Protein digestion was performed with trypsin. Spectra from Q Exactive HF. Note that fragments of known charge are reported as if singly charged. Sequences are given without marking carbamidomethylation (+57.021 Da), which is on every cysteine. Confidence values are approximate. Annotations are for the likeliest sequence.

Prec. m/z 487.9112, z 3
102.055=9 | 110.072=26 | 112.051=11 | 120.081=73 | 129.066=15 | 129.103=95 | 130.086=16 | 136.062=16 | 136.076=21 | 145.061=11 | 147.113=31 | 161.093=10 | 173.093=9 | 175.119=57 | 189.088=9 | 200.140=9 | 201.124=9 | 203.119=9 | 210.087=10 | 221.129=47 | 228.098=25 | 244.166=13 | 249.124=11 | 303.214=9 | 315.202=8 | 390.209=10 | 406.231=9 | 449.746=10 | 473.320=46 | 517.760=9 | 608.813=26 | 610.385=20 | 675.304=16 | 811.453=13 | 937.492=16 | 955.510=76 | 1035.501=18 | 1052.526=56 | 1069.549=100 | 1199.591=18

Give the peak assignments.
* 175.119 = y1 +R
* 303.214 = y2 +K
* 473.320 = y4 +GI
* 610.385 = y5 +H
* 811.453 = y7 +SN
* 406.231 = y7++
* 449.746 = y8++ +S
* 955.510 = y9 +G
* 1069.549 = y10 +N
* 608.813 = y11++ +F
* 145.061 = b2 +GS
* 200.140 = y3-NH3++
* 937.492 = y9-H2O
* 1052.526 = y10-NH3
* 1199.591 = y11-NH3
* 228.098 = b3-H2O
* 161.093 = internal-ST-CO
* 189.088 = internal-ST
* 221.129 = internal-TF-CO
* 249.124 = internal-TF
* 110.072 = immonium H
* 120.081 = immonium F

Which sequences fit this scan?
GSTFNGSSNHGIKR
Confidence: very high, 99%
Alternative assignments: none close

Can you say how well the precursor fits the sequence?
The deviation from the calculated m/z of 487.9113 is -0.2 ppm.